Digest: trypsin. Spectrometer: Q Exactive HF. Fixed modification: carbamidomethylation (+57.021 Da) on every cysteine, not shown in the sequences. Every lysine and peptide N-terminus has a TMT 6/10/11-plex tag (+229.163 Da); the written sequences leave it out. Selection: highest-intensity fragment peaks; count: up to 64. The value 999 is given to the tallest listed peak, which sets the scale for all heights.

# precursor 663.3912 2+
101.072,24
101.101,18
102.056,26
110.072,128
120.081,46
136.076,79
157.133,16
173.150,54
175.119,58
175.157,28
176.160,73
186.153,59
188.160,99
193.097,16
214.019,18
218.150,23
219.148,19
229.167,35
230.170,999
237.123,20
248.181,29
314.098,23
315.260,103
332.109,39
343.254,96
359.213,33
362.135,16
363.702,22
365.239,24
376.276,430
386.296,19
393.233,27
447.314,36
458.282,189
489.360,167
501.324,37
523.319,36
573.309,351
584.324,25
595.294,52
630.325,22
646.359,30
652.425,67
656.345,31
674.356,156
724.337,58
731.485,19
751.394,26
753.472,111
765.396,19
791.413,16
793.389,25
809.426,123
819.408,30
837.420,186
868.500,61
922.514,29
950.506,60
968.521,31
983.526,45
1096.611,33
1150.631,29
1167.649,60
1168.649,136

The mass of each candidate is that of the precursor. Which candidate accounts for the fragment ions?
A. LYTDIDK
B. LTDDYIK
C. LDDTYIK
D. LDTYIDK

Pick C, LDDTYIK. b and y ions matched: 4 for A, 8 for B, 12 for C and 6 for D.

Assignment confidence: 99%
Peak identities: 136.076 = imm. Y; 230.170 = whole tag; 314.098 = DDT-H2O internal; 315.260 = a_1; 332.109 = DDT internal; 343.254 = b_1; 376.276 = y_1; 458.282 = b_2; 489.360 = y_2; 573.309 = b_3; 646.359 = a_4; 652.425 = y_3; 656.345 = b_4-H2O; 674.356 = b_4; 753.472 = y_4; 809.426 = a_5; 819.408 = b_5-H2O; 837.420 = b_5; 868.500 = y_5; 922.514 = a_6; 950.506 = b_6; 983.526 = y_6